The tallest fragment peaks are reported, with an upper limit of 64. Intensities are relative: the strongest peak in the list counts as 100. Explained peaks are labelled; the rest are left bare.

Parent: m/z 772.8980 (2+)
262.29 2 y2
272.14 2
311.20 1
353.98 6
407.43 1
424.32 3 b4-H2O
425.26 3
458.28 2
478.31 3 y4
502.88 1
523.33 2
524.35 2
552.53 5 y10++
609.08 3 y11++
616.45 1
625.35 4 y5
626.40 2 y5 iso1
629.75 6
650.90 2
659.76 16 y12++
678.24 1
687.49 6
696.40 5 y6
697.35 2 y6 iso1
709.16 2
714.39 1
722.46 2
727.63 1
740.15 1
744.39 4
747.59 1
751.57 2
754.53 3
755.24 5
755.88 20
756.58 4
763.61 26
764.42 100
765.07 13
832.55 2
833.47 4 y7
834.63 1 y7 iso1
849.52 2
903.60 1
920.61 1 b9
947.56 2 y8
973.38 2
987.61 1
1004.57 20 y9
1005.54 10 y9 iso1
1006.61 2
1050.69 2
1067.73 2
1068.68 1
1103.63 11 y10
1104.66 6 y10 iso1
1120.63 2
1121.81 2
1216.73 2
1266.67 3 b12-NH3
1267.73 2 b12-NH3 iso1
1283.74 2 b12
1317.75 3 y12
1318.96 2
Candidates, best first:
1. QVTIVGNHAFSESR (prob. 99%)
Modified residues: none | Elemental formula: C66H105N21O22 | Matched intensity: 31% | Cleavages seen: 10 of 13 | Measured neutral mass: 1543.781 Da

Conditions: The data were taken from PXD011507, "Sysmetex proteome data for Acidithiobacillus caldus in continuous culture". The sample analysed here came from Acidithiobacillus caldus. Recorded for this sample: strain: DSM 8584; genome: GCF_000175575.2; setting: axenic continuous culture, 38 °C; medium: Mackintosh basal salt medium with 5 mM potassium tetrathionate, pH 2.0. enzyme=trypsin. The mass spectrometer used was LTQ Orbitrap Elite, with CID as the fragmentation method. Expect fragment mass errors of up to 0.5 m/z.